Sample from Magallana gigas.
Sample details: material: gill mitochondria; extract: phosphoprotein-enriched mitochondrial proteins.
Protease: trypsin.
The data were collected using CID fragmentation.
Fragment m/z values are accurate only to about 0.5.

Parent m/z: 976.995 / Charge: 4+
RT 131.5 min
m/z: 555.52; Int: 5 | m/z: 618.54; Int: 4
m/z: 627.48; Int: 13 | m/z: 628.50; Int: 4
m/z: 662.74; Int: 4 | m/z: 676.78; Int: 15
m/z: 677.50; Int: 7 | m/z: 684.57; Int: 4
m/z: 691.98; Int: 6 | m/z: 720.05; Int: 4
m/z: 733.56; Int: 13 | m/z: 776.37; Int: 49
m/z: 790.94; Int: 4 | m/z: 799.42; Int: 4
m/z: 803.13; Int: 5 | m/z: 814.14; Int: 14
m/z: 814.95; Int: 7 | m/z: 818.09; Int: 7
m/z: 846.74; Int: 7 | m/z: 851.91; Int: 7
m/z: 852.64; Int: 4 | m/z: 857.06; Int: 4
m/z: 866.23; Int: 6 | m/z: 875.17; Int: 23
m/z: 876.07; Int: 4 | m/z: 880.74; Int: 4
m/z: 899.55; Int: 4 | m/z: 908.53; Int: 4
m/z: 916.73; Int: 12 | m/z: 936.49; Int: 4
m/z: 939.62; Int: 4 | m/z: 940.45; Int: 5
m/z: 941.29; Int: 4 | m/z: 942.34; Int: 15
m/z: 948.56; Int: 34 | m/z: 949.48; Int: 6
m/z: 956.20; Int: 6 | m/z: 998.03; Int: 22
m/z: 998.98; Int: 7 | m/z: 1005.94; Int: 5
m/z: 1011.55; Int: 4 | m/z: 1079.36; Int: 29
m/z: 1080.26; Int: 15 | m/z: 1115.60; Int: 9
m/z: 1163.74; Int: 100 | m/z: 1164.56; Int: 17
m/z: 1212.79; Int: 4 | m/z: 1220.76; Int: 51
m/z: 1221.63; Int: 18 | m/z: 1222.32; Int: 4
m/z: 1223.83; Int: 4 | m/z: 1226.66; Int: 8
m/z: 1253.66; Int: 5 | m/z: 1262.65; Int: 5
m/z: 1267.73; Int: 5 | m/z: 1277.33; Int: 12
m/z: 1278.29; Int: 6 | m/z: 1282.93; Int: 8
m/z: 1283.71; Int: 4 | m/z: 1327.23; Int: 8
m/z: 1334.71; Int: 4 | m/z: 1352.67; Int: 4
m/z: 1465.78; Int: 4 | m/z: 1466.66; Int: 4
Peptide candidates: {"ELPDEDKIELAVINPAYVM(ox)GPVIN(deam)GSMSTSSEVVKR": 0.70, "ELPDEDKIELAVINPAYVMGPVIN(deam)GSM(ox)STSSEVVKR": 0.05}
Neutral mass: 3903.951 Da
Fragment ions for the leading candidate:
1163.74: y_22²⁺
1220.76: y_23²⁺
776.37: y_22³⁺
948.56: y_18²⁺
1079.36: b_19²⁺ or y_20²⁺
875.17: y_17²⁺
998.03: y_19²⁺
676.78: b_12²⁺
814.14: y_23³⁺
627.48: b_11²⁺
733.56: b_13²⁺
1277.33: y_24²⁺
1253.66: b_11
1267.73: y_12
940.45: b_8
1352.67: b_12
1465.78: b_13
1466.66: b_13 isotope
1334.71: b_12-H2O